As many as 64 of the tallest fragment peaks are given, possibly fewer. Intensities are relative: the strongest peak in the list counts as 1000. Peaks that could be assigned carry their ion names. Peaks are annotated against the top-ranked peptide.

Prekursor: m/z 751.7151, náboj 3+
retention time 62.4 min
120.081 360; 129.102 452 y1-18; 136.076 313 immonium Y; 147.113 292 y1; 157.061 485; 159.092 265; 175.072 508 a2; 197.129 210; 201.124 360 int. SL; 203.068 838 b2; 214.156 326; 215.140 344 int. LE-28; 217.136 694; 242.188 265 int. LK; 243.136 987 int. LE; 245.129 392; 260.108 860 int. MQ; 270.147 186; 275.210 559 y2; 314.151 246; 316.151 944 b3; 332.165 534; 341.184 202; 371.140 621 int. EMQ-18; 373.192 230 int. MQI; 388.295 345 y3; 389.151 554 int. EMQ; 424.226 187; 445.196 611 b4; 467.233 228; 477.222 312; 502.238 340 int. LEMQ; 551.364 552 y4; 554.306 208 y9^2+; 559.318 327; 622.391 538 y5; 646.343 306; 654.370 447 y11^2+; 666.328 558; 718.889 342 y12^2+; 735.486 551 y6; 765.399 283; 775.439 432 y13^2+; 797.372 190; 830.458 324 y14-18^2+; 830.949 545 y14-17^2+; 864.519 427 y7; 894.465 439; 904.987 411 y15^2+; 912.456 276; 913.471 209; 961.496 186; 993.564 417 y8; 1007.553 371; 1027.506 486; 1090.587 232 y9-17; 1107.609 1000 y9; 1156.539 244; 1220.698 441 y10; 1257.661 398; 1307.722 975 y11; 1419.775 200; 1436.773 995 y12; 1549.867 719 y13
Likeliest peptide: SDLEMQIESLNEELAYLKK
Reliability: 99%
Mods: none
Formula: C98H161N23O35S
Calculated monoisotopic mass: 2252.1246 Da
Error: -0.5 ppm
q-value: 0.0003
From protein: Keratin, type I cytoskeletal 10 (Krt10, P02535)
Location: 265-283
Stretches of unproven order: S1-D2, M5-Q6

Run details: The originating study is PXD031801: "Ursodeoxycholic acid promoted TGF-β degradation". This one is from Mus musculus. The sample: strain: HEK293T; material: immunoprecipitate from cells. Enzyme used for proteolysis: trypsin. Spectra were acquired by HCD fragmentation; the instrument was Orbitrap Fusion Lumos.